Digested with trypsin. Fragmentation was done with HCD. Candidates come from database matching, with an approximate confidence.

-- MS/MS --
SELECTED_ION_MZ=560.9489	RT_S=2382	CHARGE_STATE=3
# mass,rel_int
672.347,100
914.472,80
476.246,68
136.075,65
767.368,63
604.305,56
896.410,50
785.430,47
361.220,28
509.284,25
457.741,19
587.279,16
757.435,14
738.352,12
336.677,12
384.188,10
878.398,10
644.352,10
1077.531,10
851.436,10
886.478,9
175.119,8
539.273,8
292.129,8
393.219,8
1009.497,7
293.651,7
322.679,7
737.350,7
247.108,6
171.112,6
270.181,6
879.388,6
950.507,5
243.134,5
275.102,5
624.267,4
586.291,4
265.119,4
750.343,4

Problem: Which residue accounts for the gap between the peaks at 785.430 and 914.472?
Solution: Gap: 129.042 | Match: glutamate (E) | Residue mass: 129.043

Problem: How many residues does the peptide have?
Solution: Its length is 14 residues.

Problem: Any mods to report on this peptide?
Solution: Yes, this peptide carries deamidation on N11.

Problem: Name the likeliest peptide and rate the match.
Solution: RPPSAYIEYQN[Deamidated]SVR, 0.99

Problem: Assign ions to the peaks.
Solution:
136.075,Imm-Y
175.119,y1
243.134,internal-IE
292.129,internal-YQ
293.651,y5-H2O 2+
336.677,b6 2+
361.220,y3
384.188,y6 2+
393.219,b7 2+
457.741,b8 2+
476.246,y4
509.284,b5
539.273,b9 2+
586.291,y5-H2O
587.279,y5-NH3
604.305,y5
644.352,a6
672.347,b6
750.343,y6-NH3
757.435,a7
767.368,y6
785.430,b7
878.398,y7-H2O
879.388,y7-NH3
886.478,a8
896.410,y7
914.472,b8
1009.497,y8
1077.531,b9

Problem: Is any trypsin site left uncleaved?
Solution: Count: 0.

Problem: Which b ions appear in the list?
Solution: b5, b6, b7, b8 and b9.

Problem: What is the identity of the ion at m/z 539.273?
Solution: That peak, m/z 539.273, is b9 2+: the first 9 residues (RPPSAYIEY), charge 2+.

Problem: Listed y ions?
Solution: y1, y3, y4, y5, y6, y7 and y8.